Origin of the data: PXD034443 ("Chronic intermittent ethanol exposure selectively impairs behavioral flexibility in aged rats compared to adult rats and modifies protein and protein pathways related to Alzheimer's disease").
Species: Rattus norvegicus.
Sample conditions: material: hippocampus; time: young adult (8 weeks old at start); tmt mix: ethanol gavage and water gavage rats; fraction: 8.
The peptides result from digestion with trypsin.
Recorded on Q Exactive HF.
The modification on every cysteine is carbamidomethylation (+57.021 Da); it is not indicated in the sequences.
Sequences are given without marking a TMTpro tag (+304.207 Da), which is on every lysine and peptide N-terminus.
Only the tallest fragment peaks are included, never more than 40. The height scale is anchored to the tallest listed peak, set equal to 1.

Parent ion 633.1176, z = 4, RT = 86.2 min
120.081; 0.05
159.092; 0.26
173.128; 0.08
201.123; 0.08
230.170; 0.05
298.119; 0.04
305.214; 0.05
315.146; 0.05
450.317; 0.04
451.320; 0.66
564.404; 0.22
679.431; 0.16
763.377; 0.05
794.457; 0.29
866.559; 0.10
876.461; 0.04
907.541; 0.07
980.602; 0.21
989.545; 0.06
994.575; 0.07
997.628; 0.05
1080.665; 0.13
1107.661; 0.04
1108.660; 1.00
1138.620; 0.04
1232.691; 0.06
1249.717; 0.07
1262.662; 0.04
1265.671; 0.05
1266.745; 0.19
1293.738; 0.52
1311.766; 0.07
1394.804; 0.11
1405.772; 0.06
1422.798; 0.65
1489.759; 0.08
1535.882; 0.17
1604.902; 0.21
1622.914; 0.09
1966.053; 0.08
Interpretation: EKNQWQLSLDDLK - 99%
Modifications: only the fixed ones; Formula: C95[13C]21H188N22[15N]6O33; Calculated monoisotopic mass: 2528.4420 Da; Precursor error: -0.3 ppm; Intensity explained: 76%; Bonds covered: 10 of 12; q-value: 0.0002; From protein: 2',3'-cyclic-nucleotide 3'-phosphodiesterase (Cnp, P13233); Protein positions: 162-174; Organism: Rattus norvegicus; Precursor neutral mass: 2528.441 Da
Annotation:
159.092: W immonium
173.128: internal-LS-CO
201.123: internal-LS
305.214: whole tag
315.146: internal-QW
451.320: y1
564.404: y2
679.431: y3
794.457: y4
866.559: b2
907.541: y5
980.602: b3
994.575: y6
1080.665: a4
1107.661: y7
1108.660: b4
1394.804: a6
1405.772: b6-NH3
1422.798: b6
1535.882: b7
1604.902: b8-H2O
1622.914: b8
1966.053: b11